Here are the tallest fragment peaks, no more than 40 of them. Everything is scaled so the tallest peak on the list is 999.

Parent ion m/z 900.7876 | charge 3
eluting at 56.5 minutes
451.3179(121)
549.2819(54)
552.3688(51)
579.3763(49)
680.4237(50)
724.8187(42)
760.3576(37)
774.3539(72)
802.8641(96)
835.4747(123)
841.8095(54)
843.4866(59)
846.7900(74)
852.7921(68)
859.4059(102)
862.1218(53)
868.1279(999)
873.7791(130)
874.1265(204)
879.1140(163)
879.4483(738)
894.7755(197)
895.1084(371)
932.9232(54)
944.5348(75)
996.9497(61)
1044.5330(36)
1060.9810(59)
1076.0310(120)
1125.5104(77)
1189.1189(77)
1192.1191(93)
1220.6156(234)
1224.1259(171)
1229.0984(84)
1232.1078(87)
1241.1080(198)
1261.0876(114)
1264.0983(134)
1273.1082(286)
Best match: [TMTpro]-EDSARVY[Phospho]ENVGLM[Oxidation]QQQK[TMTpro] picked at isotope +1
Certainty: probable, 90%
Also possible: -
Elemental formula: C99[13C]14H186N27[15N]4O40PS
Bond coverage: 9 of 16
Protein's organism: Homo sapiens
Measured neutral mass: 2699.341 Da (M+1 peak)
Residues the ladder does not order: E1-D2, S3-N9
Labelled peaks:
| m/z | ion |
|---|---|
| 451.3179 | y1 |
| 549.2819 | b2 |
| 579.3763 | y2 |
| 724.8187 | b9^2 |
| 774.3539 | b10^2 |
| 802.8641 | b11^2 |
| 859.4059 | b12^2 |
| 879.1140 | precursor-CH4SO^3 |
| 879.4483 | precursor-CH4SO^3 13C |
| 894.7755 | precursor-NH3^3 |
| 895.1084 | precursor-NH3^3 13C |
| 932.9232 | b13^2 |
| 996.9497 | b14^2 |
| 1060.9810 | b15^2 |
| 1076.0310 | y15^2 |

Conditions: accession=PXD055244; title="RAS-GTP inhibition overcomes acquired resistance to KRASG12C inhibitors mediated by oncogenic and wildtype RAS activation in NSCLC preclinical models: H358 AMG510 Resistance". Derived from Homo sapiens. Sample conditions: strain: NCI-H358; material: cells; mixed: parental and AMG510-resistant cells, untreated or AMG510-treated, 3 replicates each. The digesting enzyme was trypsin. The instrument used was Q Exactive.